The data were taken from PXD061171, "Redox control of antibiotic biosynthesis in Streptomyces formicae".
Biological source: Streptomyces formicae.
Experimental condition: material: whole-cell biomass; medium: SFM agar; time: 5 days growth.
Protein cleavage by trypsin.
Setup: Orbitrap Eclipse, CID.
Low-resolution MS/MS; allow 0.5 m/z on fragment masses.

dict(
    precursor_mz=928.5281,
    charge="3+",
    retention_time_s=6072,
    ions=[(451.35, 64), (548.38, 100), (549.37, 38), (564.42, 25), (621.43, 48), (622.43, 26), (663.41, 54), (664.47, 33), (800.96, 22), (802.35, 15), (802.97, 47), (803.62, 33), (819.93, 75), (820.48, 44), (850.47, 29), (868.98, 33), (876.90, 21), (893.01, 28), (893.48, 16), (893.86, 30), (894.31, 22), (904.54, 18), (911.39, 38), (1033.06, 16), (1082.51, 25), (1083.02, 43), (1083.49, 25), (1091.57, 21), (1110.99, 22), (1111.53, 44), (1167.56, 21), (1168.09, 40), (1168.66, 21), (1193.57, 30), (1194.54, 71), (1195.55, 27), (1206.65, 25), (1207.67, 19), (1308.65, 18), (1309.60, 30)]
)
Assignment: (tmtpro)-AM(ox)LGDIATLTGGTVIAEEVGLK(tmtpro) 0.60; alternatively something else 0.40
Neutral mass: 2782.562 Da
Peak labels:
451.35,y(1)
564.42,y(2)
621.43,y(3)
622.43,y(3) 13C
802.35,b(14)-H2O 2+
893.48,a(6)
1082.51,b(19) 2+
1110.99,b(20) 2+
1167.56,b(21) 2+
1206.65,b(9)
1207.67,b(9) 13C